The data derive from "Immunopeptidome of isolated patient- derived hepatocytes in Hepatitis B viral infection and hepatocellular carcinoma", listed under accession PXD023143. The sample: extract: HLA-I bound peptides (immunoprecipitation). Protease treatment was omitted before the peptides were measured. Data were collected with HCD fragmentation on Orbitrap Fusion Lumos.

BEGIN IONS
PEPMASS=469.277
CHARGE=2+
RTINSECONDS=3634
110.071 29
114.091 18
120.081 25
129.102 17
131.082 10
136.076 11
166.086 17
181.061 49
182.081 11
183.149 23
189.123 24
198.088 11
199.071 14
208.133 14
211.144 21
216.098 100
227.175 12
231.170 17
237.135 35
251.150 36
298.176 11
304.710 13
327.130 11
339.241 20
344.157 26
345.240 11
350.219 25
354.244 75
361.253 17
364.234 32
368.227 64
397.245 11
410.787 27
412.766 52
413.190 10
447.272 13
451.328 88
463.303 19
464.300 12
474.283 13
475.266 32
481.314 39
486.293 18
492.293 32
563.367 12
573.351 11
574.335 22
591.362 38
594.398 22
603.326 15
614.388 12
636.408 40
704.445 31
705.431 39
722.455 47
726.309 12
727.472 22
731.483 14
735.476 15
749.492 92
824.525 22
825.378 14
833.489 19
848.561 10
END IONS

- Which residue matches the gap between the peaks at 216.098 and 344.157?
  The observed gap, 128.059, agrees with the residue mass of glutamine (Q), 128.059.

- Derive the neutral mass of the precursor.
  Evaluating 2 × (m/z − 1.00728) gives 936.539 Da.

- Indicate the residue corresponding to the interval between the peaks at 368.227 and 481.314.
  A residue mass of 113.084, that of leucine or isoleucine (L/I), matches the observed gap of 113.087.

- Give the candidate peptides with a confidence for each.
  SQQILHVI
Confidence: 99%

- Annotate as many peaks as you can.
  231.170 -> y2, 368.227 -> y3, 481.314 -> y4, 594.398 -> y5, 722.455 -> y6, 216.098 -> b2, 344.157 -> b3, 114.091 -> y1-H2O, 350.219 -> y3-H2O, 463.303 -> y4-H2O, 705.431 -> y6-NH3, 833.489 -> y7-NH3, 198.088 -> b2-H2O, 199.071 -> b2-NH3, 327.130 -> b3-NH3, 364.234 -> int ILH, 492.293 -> int QILH, 110.071 -> immonium H

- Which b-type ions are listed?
  b2 and b3.